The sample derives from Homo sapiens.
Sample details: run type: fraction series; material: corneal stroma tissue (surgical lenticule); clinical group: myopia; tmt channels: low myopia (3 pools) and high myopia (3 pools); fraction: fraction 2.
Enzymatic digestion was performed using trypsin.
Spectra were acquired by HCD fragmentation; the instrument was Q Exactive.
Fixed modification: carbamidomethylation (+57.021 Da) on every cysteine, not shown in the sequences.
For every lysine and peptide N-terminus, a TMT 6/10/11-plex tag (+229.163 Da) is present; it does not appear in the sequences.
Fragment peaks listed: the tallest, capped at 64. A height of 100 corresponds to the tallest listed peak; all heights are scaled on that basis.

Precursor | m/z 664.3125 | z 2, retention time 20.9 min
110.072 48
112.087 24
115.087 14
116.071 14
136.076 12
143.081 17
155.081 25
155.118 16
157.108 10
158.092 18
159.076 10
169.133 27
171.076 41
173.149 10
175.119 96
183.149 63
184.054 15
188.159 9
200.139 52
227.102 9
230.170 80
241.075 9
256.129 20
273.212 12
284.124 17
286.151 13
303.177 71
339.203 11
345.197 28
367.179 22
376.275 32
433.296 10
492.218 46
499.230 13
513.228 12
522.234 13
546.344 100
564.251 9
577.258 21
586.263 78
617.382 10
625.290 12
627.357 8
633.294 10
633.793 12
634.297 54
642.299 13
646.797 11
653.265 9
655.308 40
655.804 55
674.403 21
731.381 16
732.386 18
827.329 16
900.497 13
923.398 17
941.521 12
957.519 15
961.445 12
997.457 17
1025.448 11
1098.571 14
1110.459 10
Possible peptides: no reliable match